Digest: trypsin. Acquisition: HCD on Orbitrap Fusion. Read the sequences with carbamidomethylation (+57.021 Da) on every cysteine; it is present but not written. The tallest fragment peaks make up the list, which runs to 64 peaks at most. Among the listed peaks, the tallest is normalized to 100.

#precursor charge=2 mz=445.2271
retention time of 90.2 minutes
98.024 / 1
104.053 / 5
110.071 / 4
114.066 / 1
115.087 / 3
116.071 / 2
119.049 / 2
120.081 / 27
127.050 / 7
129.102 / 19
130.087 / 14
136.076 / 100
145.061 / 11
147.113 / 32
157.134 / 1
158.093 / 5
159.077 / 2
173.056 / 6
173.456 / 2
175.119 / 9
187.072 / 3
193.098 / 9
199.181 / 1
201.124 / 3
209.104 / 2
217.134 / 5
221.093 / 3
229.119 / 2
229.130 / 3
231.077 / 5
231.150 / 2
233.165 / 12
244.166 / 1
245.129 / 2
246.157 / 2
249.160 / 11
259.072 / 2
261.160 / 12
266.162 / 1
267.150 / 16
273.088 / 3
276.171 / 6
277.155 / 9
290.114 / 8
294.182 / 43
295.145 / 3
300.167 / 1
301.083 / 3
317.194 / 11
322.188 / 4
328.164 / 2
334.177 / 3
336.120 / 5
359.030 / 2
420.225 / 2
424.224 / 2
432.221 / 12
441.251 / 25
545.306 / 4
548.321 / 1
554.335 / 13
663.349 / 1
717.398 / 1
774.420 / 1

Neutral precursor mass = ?
888.440 Da, which is the difference m/z − 1.00728 multiplied by 2.

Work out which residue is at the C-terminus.
K (lysine).

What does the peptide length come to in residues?
A total of 7 residues.

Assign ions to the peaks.
ion	m/z
y1	147.113
y2	294.182
y3	441.251
y4	554.335
y5	717.398
y6	774.420
b2	173.056
b3	336.120
y1-H2O	129.102
y1-NH3	130.087
y2-H2O	276.171
y2-NH3	277.155
y3-NH3	424.224
a2	145.061
internal-GY-CO	193.098
internal-GY	221.093
internal-IF-CO	233.165
internal-IF	261.160
internal-FF-CO	267.150
internal-FF	295.145
internal-GYI	334.177
Imm-F	120.081
Imm-Y	136.076

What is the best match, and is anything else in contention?
DGYIFFK - 99%
Probable co-eluting peptide: IAHKYEIPFMLDAAR [z=4] - y1 175.119, y2 246.157, y3 317.194, b3 322.188, y4 432.221, y5 545.306